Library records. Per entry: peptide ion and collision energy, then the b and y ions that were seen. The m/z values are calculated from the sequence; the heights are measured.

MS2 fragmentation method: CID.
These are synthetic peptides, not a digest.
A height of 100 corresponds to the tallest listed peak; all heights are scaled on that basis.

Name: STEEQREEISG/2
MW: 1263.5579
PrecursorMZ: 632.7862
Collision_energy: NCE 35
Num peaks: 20
276.1554 5 y3
318.1296 2 b3
405.1980 2 y4
447.1722 3 b4
474.2251 2 y8^2
495.2122 17 b8^2
534.2406 26 y5
538.7463 19 y9^2
551.7542 100 b9^2
575.2308 22 b5
589.2702 5 y10^2
595.2702 79 b10^2
690.3417 7 y6
731.3318 5 b6
818.4003 6 y7
860.3745 7 b7
947.4429 6 y8
989.4171 30 b8
1076.4855 5 y9
1102.5011 42 b9

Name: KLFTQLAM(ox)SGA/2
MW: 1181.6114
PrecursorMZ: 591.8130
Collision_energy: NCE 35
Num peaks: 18
234.1084 28 y3
242.1863 6 b2
381.1439 40 y4
389.2547 30 b3
452.1810 49 y5
475.2624 21 b8^2
490.3024 23 b4
518.7784 51 b9^2
547.2892 57 b10^2
565.2650 51 y6
618.3610 38 b5
693.3236 17 y7
731.4450 85 b6
794.3713 49 y8
802.4822 85 b7
941.4397 15 y9
949.5176 100 b8
1036.5496 21 b9

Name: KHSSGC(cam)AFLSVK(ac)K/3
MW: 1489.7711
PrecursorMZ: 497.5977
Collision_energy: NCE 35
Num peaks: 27
147.1128 4 y1
252.1630 10 y4^2
266.1612 2 b2
308.7050 8 y5^2
317.2183 29 y2
329.1423 3 b6^2
353.1932 3 b3
364.6609 20 b7^2
382.2393 11 y6^2
416.2867 19 y3
417.7578 5 y7^2
438.1951 79 b8^2
440.2252 5 b4
503.3188 100 y4
538.2531 15 b10^2
569.7999 2 y10^2
587.7873 4 b11^2
613.3159 3 y11^2
616.4028 53 y5
657.2773 3 b6
672.8401 16 b12^2
681.8453 6 y12^2
728.3145 14 b7
763.4713 14 y6
834.5084 3 y7
875.3829 9 b8
988.4669 1 b9

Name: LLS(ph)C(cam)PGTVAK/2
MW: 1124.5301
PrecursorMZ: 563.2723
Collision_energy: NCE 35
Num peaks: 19
218.1499 11 y2
227.1754 24 b2
238.1474 1 y5^2
286.6738 3 y6^2
317.2183 11 y3
366.6891 2 y7^2
394.1738 20 b3
418.2660 5 y4
475.2875 6 y5
506.7303 22 y9^2
554.2044 90 b4
572.3402 84 y6
708.2786 1 b6
732.3709 40 y7
809.3263 1 b7
899.3693 100 y8
908.3947 3 b8
979.4318 2 b9
1012.4533 2 y9

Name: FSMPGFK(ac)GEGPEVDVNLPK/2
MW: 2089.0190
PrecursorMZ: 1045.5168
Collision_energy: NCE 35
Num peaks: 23
471.2926 2 y4
570.3610 3 y5
685.3879 5 y6
784.4564 2 y7
785.9092 1 y14^2
837.3964 5 b7
862.9464 100 y16^2
928.4666 19 y17^2
1010.5517 6 y9
1023.4604 7 b9
1067.5731 14 y10
1080.4819 2 b10
1196.6157 3 y11
1253.6372 24 y12
1306.5773 1 b12
1405.6456 3 b13
1423.7427 7 y13
1520.6726 2 b14
1570.8112 1 y14
1619.7410 2 b15
1724.8854 2 y16
1733.7839 1 b16
1846.8680 5 b17

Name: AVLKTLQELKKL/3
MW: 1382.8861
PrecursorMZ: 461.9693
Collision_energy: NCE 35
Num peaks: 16
171.1128 5 b2
251.1916 2 y4^2
260.1969 2 y2
379.7422 1 y6^2
388.2918 2 y3
436.2842 1 y7^2
442.2660 4 b8^2
486.8080 7 y8^2
501.3759 3 y4
550.8555 16 y9^2
607.3976 100 y10^2
626.4236 5 b6
630.4185 4 y5
656.9318 3 y11^2
883.5247 1 b8
972.6088 1 y8

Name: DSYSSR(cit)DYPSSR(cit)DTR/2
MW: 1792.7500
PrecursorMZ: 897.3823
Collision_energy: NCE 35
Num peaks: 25
276.1666 8 y2
366.1296 1 b3
391.1936 5 y3
453.1616 3 b4
548.2787 4 y4
635.3107 6 y5
671.3051 2 y11^2
697.2787 4 b6
714.8211 5 y12^2
722.3428 5 y6
759.8026 1 b13^2
796.3528 14 y13^2
812.3057 10 b7
819.3955 100 y7
839.8688 3 y14^2
975.3690 27 b8
982.4589 18 y8
1072.4218 2 b9
1097.4858 18 y9
1159.4539 1 b10
1254.5709 4 y10
1341.6029 3 y11
1403.5709 4 b12
1428.6350 1 y12
1518.5979 2 b13

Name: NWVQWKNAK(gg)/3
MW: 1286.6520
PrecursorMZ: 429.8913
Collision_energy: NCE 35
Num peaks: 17
261.1557 8 y1
287.6690 5 y4^2
301.1295 24 b2
332.1928 5 y2
380.7086 15 y5^2
400.1979 12 b3
421.7190 35 b6^2
444.7379 7 y6^2
446.2358 6 y3
478.7405 2 b7^2
494.2722 100 y7^2
514.2590 3 b8^2
528.2565 3 b4
574.3307 14 y4
587.3118 34 y8^2
714.3358 3 b5
760.4100 9 y5

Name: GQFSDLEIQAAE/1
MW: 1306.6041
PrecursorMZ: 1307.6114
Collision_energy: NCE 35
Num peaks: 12
531.2773 2 y5
648.2988 3 b6
660.3199 2 y6
773.4039 3 y7
777.3414 12 b7
888.4309 2 y8
890.4254 38 b8
975.4630 5 y9
1018.4840 28 b9
1089.5211 70 b10
1122.5314 2 y10
1160.5582 100 b11

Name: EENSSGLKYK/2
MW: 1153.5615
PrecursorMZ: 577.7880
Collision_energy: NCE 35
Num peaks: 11
310.1761 60 y2
438.2711 40 y3
448.7455 100 y8^2
504.7353 40 b9^2
513.2667 80 y9^2
551.3552 40 y4
608.3766 60 y5
695.4086 60 y6
782.4407 60 y7
896.4836 60 y8
1008.4633 40 b9

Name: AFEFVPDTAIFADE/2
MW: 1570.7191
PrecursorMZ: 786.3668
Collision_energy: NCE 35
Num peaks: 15
263.0874 2 y2
334.1245 1 y3
348.1554 2 b3
481.1929 5 y4
495.2238 7 b4
594.2770 53 y5
665.3141 3 y6
691.3450 3 b6
766.3618 1 y7
907.4196 3 b8
978.4415 100 y9
1077.5099 7 y10
1091.5408 8 b10
1238.6093 2 b11
1309.6464 3 b12

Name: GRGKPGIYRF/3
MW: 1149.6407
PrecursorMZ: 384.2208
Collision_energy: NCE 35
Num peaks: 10
214.1299 14 b2
248.6532 29 b5^2
277.1639 14 b6^2
333.7059 43 b7^2
376.7081 100 y6^2
399.2463 93 b4
485.2507 100 y3
598.3348 29 y4
655.3562 50 y5
752.4090 14 y6